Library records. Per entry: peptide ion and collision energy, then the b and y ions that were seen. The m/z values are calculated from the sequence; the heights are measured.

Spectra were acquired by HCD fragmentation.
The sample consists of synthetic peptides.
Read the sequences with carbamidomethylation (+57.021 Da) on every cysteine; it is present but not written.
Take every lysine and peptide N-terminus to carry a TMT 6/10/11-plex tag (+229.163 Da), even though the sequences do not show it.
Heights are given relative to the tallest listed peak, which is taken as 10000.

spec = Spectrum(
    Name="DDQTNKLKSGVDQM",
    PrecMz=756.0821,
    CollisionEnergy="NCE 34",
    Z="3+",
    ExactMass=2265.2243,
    peakList=[(150.058, 571, "y(1)"), (278.117, 286, "y(2)"), (345.197, 5425, "b(1)"), (393.144, 143, "y(3)"), (460.224, 10000, "b(2)"), (580.819, 2000, "b(6)^2"), (588.283, 1714, "b(3)"), (636.266, 143, "y(6)"), (637.361, 1286, "b(7)^2"), (689.330, 714, "b(4)"), (732.436, 428, "y(9)^2"), (789.458, 428, "y(10)^2"), (803.373, 1000, "b(5)"), (815.990, 428, "b(8)^2"), (839.982, 428, "y(11)^2"), (859.506, 714, "b(9)^2"), (888.017, 286, "b(10)^2"), (904.011, 857, "y(12)^2"), (961.524, 571, "y(13)^2"), (993.524, 857, "y(7)"), (995.065, 571, "b(12)^2"), (1106.608, 571, "y(8)"), (1160.631, 286, "b(6)"), (1273.715, 286, "b(7)")]
)

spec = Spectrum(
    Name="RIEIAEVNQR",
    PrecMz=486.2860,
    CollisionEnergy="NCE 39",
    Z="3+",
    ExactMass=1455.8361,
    peakList=[(175.119, 6602, "y(1)"), (193.639, 3999, "b(1)^2"), (303.178, 1500, "y(2)"), (314.703, 9702, "b(3)^2"), (371.245, 2000, "b(4)^2"), (386.271, 1400, "b(1)"), (406.763, 4199, "b(5)^2"), (417.220, 3501, "y(3)"), (471.285, 10000, "b(6)^2"), (499.355, 300, "b(2)"), (516.289, 5098, "y(4)"), (520.819, 1200, "b(7)^2"), (577.840, 1100, "b(8)^2"), (641.869, 300, "b(9)^2"), (645.331, 3301, "y(5)"), (716.369, 5498, "y(6)"), (741.482, 1000, "b(4)"), (812.519, 1000, "b(5)"), (829.453, 1700, "y(7)"), (941.562, 2600, "b(6)"), (958.495, 900, "y(8)"), (1040.630, 200, "b(7)"), (1071.579, 700, "y(9)"), (1154.673, 200, "b(8)")]
)

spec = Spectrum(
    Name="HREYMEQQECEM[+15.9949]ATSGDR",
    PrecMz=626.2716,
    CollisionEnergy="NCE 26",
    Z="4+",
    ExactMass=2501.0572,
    peakList=[(175.119, 400, "y(1)"), (347.167, 1600, "y(3)"), (377.163, 1200, "y(7)^2"), (401.864, 400, "b(7)^3"), (434.199, 4800, "y(4)"), (444.550, 500, "b(8)^3"), (487.565, 1500, "b(9)^3"), (521.700, 1200, "y(9)^2"), (535.247, 6401, "y(5)"), (538.263, 1200, "b(6)^2"), (583.922, 1200, "b(11)^3"), (602.293, 3501, "b(7)^2"), (606.284, 7798, "y(6)"), (632.934, 1500, "b(12)^3"), (666.322, 6499, "b(8)^2"), (690.296, 800, "b(14)^3"), (730.843, 10000, "b(9)^2"), (753.320, 2600, "y(7)"), (810.858, 3701, "b(10)^2"), (875.380, 5298, "b(11)^2"), (882.362, 1300, "y(8)"), (948.897, 1200, "b(12)^2"), (984.416, 900, "b(13)^2"), (1042.393, 800, "y(9)")]
)